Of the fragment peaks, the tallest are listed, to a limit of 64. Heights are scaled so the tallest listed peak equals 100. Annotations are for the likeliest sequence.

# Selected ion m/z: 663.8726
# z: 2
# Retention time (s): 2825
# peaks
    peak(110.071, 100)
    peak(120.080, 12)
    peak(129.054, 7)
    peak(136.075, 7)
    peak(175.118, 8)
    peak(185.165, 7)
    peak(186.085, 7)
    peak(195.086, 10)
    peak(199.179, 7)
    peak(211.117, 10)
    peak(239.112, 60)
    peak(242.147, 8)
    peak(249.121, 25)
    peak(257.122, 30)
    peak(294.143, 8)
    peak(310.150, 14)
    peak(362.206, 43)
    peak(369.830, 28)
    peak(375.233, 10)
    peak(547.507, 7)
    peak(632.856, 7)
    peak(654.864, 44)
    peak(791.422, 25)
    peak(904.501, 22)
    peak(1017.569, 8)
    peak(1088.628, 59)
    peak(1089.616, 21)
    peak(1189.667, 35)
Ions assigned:
m/z 175.12: y1 +R
m/z 375.23: y3 +SL
m/z 791.42: y7
m/z 904.50: y8 +L
m/z 1088.63: y10 +AL
m/z 1189.67: y11 +T
m/z 239.11: b2 +HT
m/z 310.15: b3 +A
m/z 211.12: a2
m/z 654.86: precursor-H2O(2+)
m/z 110.07: immonium H
Putative IDs:
- HTALLSLTDSLR, probability 99%
Modified residues: none | Formula: C57H99N17O19 | Theoretical neutral mass: 1325.7303 Da | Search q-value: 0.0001 | Taxon: Saccharomyces cerevisiae | Measured neutral mass: 1325.731 Da | Order taken from the database: S6-D9, S10-L11

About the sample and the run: The biological material was derived from Saccharomyces cerevisiae. The study tests whether N-terminal acetyltransferases NatA, NatB and NatC bind translating ribosomes that make specific sets of proteins, especially mitochondrial precursors for NatC. Protein A-tagged catalytic subunits (Ard1p, Nat3p, Mak3p) were immunoprecipitated by selective translating ribosome affinity purification, with an untagged strain as control. Co-purified proteins were identified by label-free LC-MS/MS in two independent experiments. Sample conditions: strain: BY4741; material: cells; genotype: NAT3-protein A tagged; treatment: bait Nat3p (NatB); extract: IgG affinity purification of translating ribosomes (sel-TRAP). Protein cleavage by trypsin. The fragmentation method was HCD, and the measurements were made on Q Exactive.